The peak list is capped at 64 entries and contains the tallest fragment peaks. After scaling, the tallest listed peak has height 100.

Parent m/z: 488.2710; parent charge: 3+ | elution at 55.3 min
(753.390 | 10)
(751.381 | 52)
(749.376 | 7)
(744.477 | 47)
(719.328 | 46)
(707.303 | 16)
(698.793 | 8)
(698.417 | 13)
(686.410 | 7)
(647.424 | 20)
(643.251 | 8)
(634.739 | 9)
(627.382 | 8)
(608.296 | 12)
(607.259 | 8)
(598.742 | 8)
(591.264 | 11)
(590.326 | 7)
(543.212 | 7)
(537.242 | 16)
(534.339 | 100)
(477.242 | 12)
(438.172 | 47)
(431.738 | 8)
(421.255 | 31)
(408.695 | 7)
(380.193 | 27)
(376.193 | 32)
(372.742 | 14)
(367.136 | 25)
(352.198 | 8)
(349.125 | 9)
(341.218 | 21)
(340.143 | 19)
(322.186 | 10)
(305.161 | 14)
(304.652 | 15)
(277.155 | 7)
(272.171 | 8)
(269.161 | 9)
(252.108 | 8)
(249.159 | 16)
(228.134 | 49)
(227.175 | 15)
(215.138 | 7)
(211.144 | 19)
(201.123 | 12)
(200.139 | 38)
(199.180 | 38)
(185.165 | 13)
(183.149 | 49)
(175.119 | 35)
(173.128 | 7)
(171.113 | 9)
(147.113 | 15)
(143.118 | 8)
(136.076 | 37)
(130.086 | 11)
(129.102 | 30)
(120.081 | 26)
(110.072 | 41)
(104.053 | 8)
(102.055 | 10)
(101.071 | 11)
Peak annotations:
* 175.119 = y1 +R
* 322.186 = y2 +F
* 421.255 = y3 +V
* 534.339 = y4 +I
* 647.424 = y5 +I
* 744.477 = y6 +P
* 372.742 = y6++
* 340.143 = b3 +AMH
* 591.264 = b6 +PPG
* 719.328 = b7 +Q
* 408.695 = b8++ +P
* 305.161 = y2-NH3
* 380.193 = internal PPGQ
* 477.242 = internal PPGQP
* 590.326 = internal PPGQPI
* 101.071 = Q immonium
* 104.053 = M immonium
* 110.072 = H immonium
* 120.081 = F immonium
Possible identities:
1) AMHPPGQPIIVFR (prob. 99%)
Modified residues: none; Explained intensity: 39%; Bonds covered: 8 of 12; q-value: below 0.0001; Neutral mass: 1461.791 Da; Residues the ladder does not order: A1-H3, P4-G6

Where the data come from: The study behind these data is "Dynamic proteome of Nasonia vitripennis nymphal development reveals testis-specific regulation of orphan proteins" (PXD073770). Species: Nasonia vitripennis. Proteins were subjected to digestion with trypsin. The instrument was Q Exactive HF.